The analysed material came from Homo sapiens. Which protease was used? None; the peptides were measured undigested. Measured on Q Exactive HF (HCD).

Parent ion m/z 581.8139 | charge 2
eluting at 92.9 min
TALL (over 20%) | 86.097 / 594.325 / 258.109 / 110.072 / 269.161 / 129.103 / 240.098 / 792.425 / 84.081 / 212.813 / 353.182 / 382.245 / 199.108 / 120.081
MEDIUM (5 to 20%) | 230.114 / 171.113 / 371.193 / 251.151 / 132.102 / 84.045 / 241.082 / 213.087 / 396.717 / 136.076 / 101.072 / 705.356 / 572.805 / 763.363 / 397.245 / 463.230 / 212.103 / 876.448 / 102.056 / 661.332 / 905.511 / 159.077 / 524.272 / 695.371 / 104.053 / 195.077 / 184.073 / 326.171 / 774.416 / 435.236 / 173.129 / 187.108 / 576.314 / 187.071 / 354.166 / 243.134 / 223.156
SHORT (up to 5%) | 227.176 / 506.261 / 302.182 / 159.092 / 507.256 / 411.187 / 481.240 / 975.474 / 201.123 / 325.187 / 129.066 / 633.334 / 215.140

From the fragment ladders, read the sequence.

A neutral mass of 1161.613 Da follows from the precursor at m/z 581.8139 with charge 2+.

y series from the C-terminal end, starting value H2O + H+ (19.018):
y1 132.102: +113.084 = L/I
y2 269.161: +137.059 = H
y3 382.245: +113.084 = L/I
y5 594.325: +212.080 = a mass that would fit D + P
y6 695.371: +101.046 = T
y7 792.425: +97.054 = P
y8 905.511: +113.086 = L/I
Step from the last y ion to MH+: 257.11 = a mass that would fit A + W, or E + Q

b ladder, starting at 1.007 for a proton, read from the N-terminus:
b2 258.109: +257.102 = a mass that would fit A + W, or E + Q
b3 371.193: +113.084 = L/I

Putting the steps together: [257.102]LPT[212.080]LHL. This is not a full sequence. Any L could be I.

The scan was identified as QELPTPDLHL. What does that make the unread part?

QE accounts for the 257.102 gap (calc. 257.101).
PD accounts for the 212.080 gap (calc. 212.080).
Whole peptide: calculated 1161.603 Da, measured 1161.613.

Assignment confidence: 99%
Fragment assignments: y1 at 132.102; y2 at 269.161; y3 at 382.245; y5 at 594.325; y6 at 695.371; y7 at 792.425; y7^2 at 396.717; y8 at 905.511; b2 at 258.109; b3 at 371.193; y2-H2O at 251.151; y5-H2O at 576.314; y7-H2O at 774.416; b2-H2O at 240.098; b2-NH3 at 241.082; b3-H2O at 353.182; b3-NH3 at 354.166; b7-H2O at 763.363; b8-H2O at 876.448; b9-H2O^2 at 507.256; a1 at 101.072; a2 at 230.114; prec-H2O^2 at 572.805; int(PT-CO) at 171.113; int(PT) at 199.108; int(PD) at 213.087; int(EL-CO) at 215.140; int(EL) at 243.134; int(PDL) at 326.171; int(PTPD) at 411.187; int(PDLH) at 463.230; int(PTPDL) at 524.272; int(PTPDLH) at 661.332; Imm-E-H2O at 84.045; Imm-L/I at 86.097; Imm-E at 102.056; Imm-H at 110.072